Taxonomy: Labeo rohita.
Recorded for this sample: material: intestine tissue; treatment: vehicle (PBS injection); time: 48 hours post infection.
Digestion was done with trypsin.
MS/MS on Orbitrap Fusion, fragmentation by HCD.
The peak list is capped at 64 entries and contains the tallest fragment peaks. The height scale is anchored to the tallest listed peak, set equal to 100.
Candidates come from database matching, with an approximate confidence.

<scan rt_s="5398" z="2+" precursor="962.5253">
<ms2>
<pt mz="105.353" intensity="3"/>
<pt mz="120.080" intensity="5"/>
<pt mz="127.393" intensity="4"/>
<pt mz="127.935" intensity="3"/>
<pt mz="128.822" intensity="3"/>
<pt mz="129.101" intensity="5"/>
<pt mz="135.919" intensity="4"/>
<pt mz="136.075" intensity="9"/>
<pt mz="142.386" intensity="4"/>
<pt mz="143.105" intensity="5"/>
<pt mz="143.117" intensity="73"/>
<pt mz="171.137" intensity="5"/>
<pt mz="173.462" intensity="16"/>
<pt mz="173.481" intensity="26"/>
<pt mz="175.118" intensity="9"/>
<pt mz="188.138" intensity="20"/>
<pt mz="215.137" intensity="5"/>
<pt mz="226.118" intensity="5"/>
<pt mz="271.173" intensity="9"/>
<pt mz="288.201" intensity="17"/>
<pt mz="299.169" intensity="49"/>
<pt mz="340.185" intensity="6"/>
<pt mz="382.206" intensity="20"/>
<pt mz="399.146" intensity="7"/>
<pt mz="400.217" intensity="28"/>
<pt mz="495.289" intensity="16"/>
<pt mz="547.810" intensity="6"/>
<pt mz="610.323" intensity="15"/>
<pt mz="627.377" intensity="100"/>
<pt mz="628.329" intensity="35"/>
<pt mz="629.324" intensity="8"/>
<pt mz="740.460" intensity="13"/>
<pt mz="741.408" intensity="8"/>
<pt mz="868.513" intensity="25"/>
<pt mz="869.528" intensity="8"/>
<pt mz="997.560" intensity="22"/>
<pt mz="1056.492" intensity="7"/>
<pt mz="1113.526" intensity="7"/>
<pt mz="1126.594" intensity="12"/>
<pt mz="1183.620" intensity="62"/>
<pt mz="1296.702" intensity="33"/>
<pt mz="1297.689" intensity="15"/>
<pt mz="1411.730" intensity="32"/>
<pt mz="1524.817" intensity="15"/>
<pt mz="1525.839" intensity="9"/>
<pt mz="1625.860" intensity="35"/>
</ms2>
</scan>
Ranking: {"(+57.02)-IQTLDLGEEGAIPLEIR": "70%", "something else": "30%"}
Precursor neutral mass: 1923.036 Da
Explained peaks: a1 (143.117); y1 (175.118); internal-TL (215.137); a2 (271.173); y2 (288.201); b2 (299.169); internal-PLE (340.185); b3-H2O (382.206); b3 (400.217); b4-H2O (495.289); b5-H2O (610.323); y5 (627.377); b5 (628.329); y6 (740.460); b6 (741.408); y8 (868.513); y9 (997.560); b10 (1113.526); y10 (1126.594); y11 (1183.620); y12 (1296.702); y13 (1411.730); y14 (1524.817); y15 (1625.860)